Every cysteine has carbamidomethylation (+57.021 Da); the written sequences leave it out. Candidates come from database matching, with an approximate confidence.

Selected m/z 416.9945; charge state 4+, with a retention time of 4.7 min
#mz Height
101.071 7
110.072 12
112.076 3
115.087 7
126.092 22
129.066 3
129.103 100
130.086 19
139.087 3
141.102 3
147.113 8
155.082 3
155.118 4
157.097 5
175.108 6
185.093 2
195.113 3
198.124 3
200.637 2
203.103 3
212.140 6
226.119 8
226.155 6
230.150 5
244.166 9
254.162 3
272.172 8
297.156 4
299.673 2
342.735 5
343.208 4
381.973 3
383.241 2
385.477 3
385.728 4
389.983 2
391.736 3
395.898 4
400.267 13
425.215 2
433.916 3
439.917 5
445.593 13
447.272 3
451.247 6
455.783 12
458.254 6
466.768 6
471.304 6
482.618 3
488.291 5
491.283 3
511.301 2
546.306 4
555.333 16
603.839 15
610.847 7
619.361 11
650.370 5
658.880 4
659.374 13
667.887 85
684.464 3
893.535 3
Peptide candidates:
1) TTKPQAQPERRKPK, high
Precursor mass error: +0.4 ppm
Cleavages seen: 9 of 13
Measured neutral mass: 1663.949 Da
Peak identities: 101.071 is imm Q, 129.103 is y1-H2O, 130.086 is y1-NH3, 147.113 is y1, 157.097 is b3-H2O++, 175.108 is a2, 185.093 is b2-H2O, 198.124 is internal PQ-CO, 203.103 is b2, 212.140 is internal TK-H2O, 226.119 is internal PQ, 226.155 is y2-H2O, 230.150 is internal TK, 244.166 is y2, 297.156 is internal PQA, 342.735 is y5++, 391.736 is y13++++, 425.215 is internal PQAQ, 445.593 is y11+++, 447.272 is y7-NH3++, 455.783 is y7++, 488.291 is y12+++, 511.301 is y8-NH3++, 555.333 is y9++, 610.847 is y10-NH3++, 619.361 is y10++, 658.880 is y11-H2O++, 659.374 is y11-NH3++, 667.887 is y11++, 684.464 is y5, 893.535 is y7-NH3

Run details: Organism of origin: Mus musculus. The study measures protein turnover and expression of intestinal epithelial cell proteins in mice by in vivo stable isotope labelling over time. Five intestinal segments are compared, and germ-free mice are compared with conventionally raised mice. Conditions of this sample: fraction: SAX fraction pH 11. The digesting enzyme was trypsin. Fragmentation = HCD.